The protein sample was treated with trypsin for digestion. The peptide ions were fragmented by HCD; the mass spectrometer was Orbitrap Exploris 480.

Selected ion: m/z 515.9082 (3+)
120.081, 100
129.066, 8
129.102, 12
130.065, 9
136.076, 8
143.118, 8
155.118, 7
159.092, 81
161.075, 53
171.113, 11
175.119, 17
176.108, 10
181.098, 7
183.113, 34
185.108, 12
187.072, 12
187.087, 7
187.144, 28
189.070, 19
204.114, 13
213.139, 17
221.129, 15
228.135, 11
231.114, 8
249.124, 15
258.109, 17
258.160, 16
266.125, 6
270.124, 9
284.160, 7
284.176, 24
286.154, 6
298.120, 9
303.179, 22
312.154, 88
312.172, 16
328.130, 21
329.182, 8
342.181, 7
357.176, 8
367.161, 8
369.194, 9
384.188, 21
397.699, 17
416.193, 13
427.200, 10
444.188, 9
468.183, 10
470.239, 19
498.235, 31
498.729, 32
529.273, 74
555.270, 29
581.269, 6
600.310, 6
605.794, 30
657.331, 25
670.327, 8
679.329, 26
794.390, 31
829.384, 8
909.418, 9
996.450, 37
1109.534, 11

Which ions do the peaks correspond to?
175.119,y1 +R
303.179,y2 +Q
529.273,y4 +PE
657.331,y5 +Q
794.390,y6 +H
397.699,y6++
909.418,y7 +D
996.450,y8 +S
498.729,y8++
1109.534,y9 +I
555.270,y9++
605.794,y10++ +T
679.329,y11++ +F
189.070,b2 +GM
286.154,y2-NH3
670.327,y11-H2O++
161.075,a2
221.129,int(FT-CO)
231.114,int(FT-H2O)
249.124,int(FT)
258.109,int(EQ)
266.125,int(HQ)
468.183,int(SDHQ)
120.081,imm(F)

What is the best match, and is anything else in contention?
- GMFTISDHQPEQR, 0.99

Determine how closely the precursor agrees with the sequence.
Error -0.9 ppm vs. calculated m/z 515.9087.

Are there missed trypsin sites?
There are none.